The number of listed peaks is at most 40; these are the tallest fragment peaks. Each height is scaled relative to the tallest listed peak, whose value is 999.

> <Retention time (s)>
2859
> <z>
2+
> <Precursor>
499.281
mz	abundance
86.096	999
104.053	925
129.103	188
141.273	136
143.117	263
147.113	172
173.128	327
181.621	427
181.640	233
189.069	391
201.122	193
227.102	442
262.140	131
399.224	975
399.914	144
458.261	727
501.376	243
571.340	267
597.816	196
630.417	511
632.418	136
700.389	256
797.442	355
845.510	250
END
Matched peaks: [(86.096, "Imm-L/I"), (129.103, "y1-H2O"), (147.113, "y1"), (173.128, "a2"), (201.122, "b2"), (227.102, "int PE"), (262.140, "y2"), (399.224, "y7^2+"), (458.261, "y4"), (571.340, "y5"), (700.389, "y6"), (797.442, "y7")]
Interpretation: ISPEIPVDK, 0.99
Modifications: none; Elemental formula: C45H76N10O15; Calculated mass: 996.5492 Da; Explained intensity: 57%; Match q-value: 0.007; Residues whose order the peaks leave open: I1-S2, P6-V7

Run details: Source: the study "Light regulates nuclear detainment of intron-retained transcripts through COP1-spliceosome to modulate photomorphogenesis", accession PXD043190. Species: Arabidopsis thaliana. Experimental condition: genotype: DCS2 overexpression (YFP tag); treatment: immunoprecipitation bait DCS2 (YFP tag). Proteolysis was carried out with trypsin. Spectra were recorded on Orbitrap Fusion using HCD fragmentation.